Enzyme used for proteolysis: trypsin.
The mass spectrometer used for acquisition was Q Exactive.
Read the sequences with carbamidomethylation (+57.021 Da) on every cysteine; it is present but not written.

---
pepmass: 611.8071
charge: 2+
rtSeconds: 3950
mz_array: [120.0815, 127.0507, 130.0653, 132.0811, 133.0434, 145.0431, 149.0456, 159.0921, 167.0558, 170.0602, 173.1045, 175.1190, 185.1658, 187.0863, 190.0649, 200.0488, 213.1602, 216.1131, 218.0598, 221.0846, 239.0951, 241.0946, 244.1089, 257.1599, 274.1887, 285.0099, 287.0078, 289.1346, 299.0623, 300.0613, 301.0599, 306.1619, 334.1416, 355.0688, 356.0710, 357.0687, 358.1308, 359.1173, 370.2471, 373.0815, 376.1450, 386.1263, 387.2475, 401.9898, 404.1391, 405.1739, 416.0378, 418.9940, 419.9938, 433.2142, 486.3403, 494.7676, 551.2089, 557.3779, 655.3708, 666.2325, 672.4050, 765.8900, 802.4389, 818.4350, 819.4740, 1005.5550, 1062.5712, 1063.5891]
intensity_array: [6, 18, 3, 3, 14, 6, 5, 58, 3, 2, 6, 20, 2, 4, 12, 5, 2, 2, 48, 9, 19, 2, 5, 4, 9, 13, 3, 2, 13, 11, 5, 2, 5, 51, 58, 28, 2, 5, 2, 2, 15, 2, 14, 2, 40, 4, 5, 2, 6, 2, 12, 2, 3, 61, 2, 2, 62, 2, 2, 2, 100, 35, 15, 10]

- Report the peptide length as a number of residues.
  10 residues long.

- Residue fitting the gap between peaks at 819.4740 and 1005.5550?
  The difference is 186.0810, which corresponds to tryptophan (W), residue mass 186.0793.

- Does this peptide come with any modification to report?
  No reportable modification.

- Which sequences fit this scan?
  CGWFDAVIVR - 99%

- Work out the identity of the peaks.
    819.4740 y7
  672.4050 y6
  557.3779 y5
  159.0921 imm(W)
  218.0598 b2
  404.1391 b3
  1005.5550 y8
  175.1190 y1
  1062.5712 y9
  376.1450 a3
  133.0434 a1
  486.3403 y4
  190.0649 a2
  274.1887 y2
  120.0815 imm(F)
  244.1089 int(GW)
  200.0488 b2-H2O
  334.1416 int(FDA)
  257.1599 y2-NH3
  551.2089 b4
  386.1263 b3-H2O
  494.7676 y8-NH3^2
  370.2471 y3-NH3
  216.1131 int(GW-CO)
  666.2325 b5
  213.1602 int(VI)
  185.1658 int(VI-CO)

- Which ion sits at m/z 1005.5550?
  m/z 1005.5550 corresponds to y8, i.e. the last 8 residues (WFDAVIVR), charge 1+.

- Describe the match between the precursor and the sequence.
  Against the calculated m/z of 611.8055, the error is +2.6 ppm.